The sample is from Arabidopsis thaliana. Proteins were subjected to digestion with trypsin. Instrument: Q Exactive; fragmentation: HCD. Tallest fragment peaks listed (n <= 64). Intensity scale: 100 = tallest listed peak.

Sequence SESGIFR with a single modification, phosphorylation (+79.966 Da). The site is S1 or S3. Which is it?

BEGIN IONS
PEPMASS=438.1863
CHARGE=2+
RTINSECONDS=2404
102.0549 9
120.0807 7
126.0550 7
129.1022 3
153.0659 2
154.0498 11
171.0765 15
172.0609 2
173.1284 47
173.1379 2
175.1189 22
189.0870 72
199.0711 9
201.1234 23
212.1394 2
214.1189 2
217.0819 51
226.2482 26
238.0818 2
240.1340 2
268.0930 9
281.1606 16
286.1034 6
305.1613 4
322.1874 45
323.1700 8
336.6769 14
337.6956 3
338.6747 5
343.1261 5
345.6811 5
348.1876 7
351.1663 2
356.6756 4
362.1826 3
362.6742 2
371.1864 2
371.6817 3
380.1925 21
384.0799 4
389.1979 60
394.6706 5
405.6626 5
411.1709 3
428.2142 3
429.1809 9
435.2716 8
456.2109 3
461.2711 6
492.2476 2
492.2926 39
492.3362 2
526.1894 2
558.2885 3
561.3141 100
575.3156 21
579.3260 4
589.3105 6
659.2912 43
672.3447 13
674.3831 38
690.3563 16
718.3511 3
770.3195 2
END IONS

S3 fits b(2) at 217.0819, y(6)^2 at 394.6706 and y(5) at 659.2912; the alternative, S1, fails to. The site is S3, that is, SES[Phospho]GIFR.

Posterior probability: 99%
Matched peaks: {"175.1189": "y(1)", "322.1874": "y(2)", "435.2716": "y(3)", "492.2926": "y(4)", "659.2912": "y(5)", "394.6706": "y(6)^2", "217.0819": "b(2)", "384.0799": "b(3)", "305.1613": "y(2)-NH3", "561.3141": "y(5)-H3PO4", "281.1606": "y(5)-H3PO4^2", "690.3563": "y(6)-H3PO4", "770.3195": "y(6)-H2O", "345.6811": "y(6)-H3PO4^2", "199.0711": "b(2)-H2O", "286.1034": "b(3)-H3PO4", "343.1261": "b(4)-H3PO4", "456.2109": "b(5)-H3PO4", "189.0870": "a(2)", "389.1979": "precursor-H3PO4^2", "429.1809": "precursor-H2O^2", "102.0549": "Imm-E", "120.0807": "Imm-F"}